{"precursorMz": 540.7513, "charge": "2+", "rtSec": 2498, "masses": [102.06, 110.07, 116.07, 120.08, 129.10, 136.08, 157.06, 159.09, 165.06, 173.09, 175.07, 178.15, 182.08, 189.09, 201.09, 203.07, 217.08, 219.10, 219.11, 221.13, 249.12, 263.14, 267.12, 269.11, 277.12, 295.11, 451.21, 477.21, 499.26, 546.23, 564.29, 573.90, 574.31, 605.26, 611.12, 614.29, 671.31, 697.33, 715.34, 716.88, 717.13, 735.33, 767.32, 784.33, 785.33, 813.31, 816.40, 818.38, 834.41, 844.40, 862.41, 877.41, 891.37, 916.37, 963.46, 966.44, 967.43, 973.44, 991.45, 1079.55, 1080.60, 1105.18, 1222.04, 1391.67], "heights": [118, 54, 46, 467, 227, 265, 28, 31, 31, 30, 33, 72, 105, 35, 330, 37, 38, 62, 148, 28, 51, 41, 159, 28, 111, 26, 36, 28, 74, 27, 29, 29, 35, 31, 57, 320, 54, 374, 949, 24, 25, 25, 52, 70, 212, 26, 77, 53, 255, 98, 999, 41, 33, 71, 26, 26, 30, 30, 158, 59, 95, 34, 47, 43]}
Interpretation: RENVDTFEA
Reliability: 0.99
Chemical formula: C45H69N13O18
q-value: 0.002
From protein: Serine/threonine-protein kinase PRP4 homolog (PRP4K, Q13523)
Protein positions: 597-605
Organism: Homo sapiens
Precursor neutral mass: 1079.488 Da
Peak labels:
m/z 862.41: b(7)+
m/z 715.34: b(6)+
m/z 120.08: imm. F
m/z 697.33: b(6)-H2O+
m/z 201.09: y(2)-H2O+
m/z 614.29: b(5)+
m/z 834.41: a(7)+
m/z 991.45: b(8)+
m/z 102.06: imm. E
m/z 277.12: internal FE
m/z 844.40: b(7)-H2O+
m/z 499.26: b(4)+
m/z 219.10: y(2)+
m/z 249.12: internal TF
m/z 217.08: internal DT
m/z 189.09: internal DT-CO
m/z 973.44: b(8)-H2O+
m/z 221.13: internal TF-CO
m/z 963.46: a(8)+

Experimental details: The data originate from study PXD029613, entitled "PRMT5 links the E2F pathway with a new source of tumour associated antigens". Source organism: Homo sapiens. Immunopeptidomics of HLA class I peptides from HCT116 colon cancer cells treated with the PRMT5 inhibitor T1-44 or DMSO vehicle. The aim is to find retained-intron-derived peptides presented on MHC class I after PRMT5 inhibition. Experimental condition: strain: HCT116; material: colon cancer cells. The peptides were analyzed without enzymatic digestion. The experiment used Orbitrap Fusion Lumos as its mass spectrometer.